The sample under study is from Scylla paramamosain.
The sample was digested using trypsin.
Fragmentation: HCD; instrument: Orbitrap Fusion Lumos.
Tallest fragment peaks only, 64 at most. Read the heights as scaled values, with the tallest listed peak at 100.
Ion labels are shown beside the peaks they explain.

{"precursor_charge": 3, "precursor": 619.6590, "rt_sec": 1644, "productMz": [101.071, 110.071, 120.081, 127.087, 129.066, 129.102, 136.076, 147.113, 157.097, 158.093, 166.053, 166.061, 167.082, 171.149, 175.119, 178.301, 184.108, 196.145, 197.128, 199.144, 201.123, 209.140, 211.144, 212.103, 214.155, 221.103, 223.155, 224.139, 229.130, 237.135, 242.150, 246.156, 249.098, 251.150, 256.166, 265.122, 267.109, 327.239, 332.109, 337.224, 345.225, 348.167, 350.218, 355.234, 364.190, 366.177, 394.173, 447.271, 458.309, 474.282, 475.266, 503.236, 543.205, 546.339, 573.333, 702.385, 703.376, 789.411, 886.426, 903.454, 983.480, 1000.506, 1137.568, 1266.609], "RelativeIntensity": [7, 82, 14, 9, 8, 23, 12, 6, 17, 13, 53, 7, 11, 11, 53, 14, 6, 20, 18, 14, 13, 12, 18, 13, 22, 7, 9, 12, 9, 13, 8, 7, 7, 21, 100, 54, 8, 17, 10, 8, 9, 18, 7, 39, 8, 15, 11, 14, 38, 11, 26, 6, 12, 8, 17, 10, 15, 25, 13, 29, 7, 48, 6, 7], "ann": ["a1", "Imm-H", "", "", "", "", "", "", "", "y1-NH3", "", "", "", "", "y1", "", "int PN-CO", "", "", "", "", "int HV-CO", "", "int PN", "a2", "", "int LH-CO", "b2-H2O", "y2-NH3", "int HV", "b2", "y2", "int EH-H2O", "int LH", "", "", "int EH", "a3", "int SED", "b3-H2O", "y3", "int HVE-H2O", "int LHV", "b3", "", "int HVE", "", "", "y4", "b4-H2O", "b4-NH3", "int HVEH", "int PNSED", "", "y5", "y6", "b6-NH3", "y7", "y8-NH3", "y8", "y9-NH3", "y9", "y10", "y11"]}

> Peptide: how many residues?
Peptide length = 16 residues.

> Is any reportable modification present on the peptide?
None.

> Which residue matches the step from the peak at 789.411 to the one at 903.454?
It works out to 114.043, which fits asparagine (N) (residue mass 114.043).

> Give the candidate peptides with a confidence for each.
QLLHVEHPNSEDIVAR, 0.99

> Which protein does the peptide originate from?
Spectrin beta chain (O3P69_005118, A0AAW0UD94), residues 911 to 926.